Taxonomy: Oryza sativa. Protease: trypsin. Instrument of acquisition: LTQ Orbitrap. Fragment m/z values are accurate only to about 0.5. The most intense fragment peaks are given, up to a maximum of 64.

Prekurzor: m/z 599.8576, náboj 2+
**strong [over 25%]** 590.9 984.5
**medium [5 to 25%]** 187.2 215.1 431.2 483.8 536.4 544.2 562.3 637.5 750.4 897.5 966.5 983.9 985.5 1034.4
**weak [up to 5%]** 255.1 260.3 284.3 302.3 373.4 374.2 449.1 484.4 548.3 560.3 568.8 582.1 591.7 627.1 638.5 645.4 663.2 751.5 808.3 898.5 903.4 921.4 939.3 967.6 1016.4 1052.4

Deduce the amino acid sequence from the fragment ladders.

Precursor: m/z 599.8576; charge: 2+; neutral mass: 1197.701 Da.

y series, C-terminal end first, starting from the mass of water plus a proton (19.018):
y2 260.3: +241.3 = a gap (could be K/Q + L/I, in either order)
y4 536.4: +276.1 = a gap (could be E + F, or E + M(+15.99), or L/I + Y, in either order)
y5 637.5: +101.1 = T
y6 750.4: +112.9 = L/I
y7 897.5: +147.1 = F
y8 984.5: +87.0 = S
Gap from the last y ion to MH+: 214.2 = a gap (could be D + V, or L/I + T, in either order)

For the b series, read from the N-terminus and start from a proton (1.007):
b2 215.1: +214.1 = a gap (could be D + V, or L/I + T, in either order)
b3 302.3: +87.2 = S
b5 562.3: +260.0 = a gap (could be E + M, or F + L/I, or L/I + M(+15.99), or P + Y, in either order)
b6 663.2: +100.9 = T
b8 939.3: +276.1 = a gap (could be E + F, or E + M(+15.99), or L/I + Y, in either order)
b9 1052.4: +113.1 = L/I
(MH+ - H2O) less the final b ion: 128.3 = K/Q

Result: [214.1]SFLT[276.1]L(K/Q), incomplete where a mass is shown. I and L are not distinguished.

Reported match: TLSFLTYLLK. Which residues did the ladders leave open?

The gap of 214.1 is TL, calculated 214.132.
The gap of 276.1 is YL, calculated 276.147.
The whole peptide comes to 1197.701 Da, against 1197.701 measured.

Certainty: high
Peak assignments: a2 at 187.2, b2 at 215.1, y2 at 260.3, b3 at 302.3, b4-H2O at 431.2, y8-H2O++ at 483.8, y4 at 536.4, b5-H2O at 544.2, b5 at 562.3, precursor-H2O++ at 590.9, y5 at 637.5, y5 13C at 638.5, b6-H2O at 645.4, b6 at 663.2, y6 at 750.4, y6 13C at 751.5, y7 at 897.5, y7 13C at 898.5, b8-H2O at 921.4, b8 at 939.3, y8-H2O at 966.5, y8 at 984.5, y8 13C at 985.5, b9-H2O at 1034.4, b9 at 1052.4